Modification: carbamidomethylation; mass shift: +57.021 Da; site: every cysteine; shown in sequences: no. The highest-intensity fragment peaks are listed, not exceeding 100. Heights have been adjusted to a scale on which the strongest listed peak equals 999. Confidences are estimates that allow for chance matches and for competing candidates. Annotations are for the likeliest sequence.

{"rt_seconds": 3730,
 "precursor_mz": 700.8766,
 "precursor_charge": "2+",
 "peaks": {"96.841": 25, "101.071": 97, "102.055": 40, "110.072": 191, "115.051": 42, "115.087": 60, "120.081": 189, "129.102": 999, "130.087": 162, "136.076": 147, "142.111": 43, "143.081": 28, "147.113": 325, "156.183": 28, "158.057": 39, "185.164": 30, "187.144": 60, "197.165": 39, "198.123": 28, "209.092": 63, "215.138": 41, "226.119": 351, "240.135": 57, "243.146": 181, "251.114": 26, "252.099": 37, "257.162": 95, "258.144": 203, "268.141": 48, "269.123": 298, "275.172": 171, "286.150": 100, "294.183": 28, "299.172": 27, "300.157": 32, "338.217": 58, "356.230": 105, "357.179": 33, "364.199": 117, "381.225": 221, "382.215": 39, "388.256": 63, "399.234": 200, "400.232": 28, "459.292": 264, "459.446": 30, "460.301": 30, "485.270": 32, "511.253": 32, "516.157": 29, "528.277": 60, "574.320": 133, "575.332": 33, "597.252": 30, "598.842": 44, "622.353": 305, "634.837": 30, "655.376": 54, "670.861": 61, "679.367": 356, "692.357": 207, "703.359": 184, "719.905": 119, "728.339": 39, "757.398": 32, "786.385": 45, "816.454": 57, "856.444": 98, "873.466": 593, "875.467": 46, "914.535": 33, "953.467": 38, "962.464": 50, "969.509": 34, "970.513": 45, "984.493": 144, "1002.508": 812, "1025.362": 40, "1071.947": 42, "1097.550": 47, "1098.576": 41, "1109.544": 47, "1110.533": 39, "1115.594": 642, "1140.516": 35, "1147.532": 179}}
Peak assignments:
y1 147.113
y2 275.172
y3 388.256
y4 459.292
y5 574.320
y6 703.359
y8 873.466
y9 1002.508
y10 1115.594
y11++ 622.353
b1 158.057
b2 286.150
b3 399.234
b4 528.277
y1-H2O 129.102
y1-NH3 130.087
y2-H2O 257.162
y2-NH3 258.144
y8-NH3 856.444
y9-H2O 984.493
y10-NH3 1098.576
b2-H2O 268.141
b2-NH3 269.123
b3-H2O 381.225
b4-NH3 511.253
b10-NH3 1109.544
parent-NH3++ 692.357
LEG internal 300.157
imm. Q 101.071
imm. E 102.055
Sequence: (carb)-NKLEGLEDALQK
Match confidence: firm, 99%
PTMs: carbamylation on the N-terminus; Calculated mass: 1399.7307 Da; Explained intensity: 64%

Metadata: Source species: Homo sapiens. Enzyme used for proteolysis: trypsin. MS/MS fragmentation: HCD.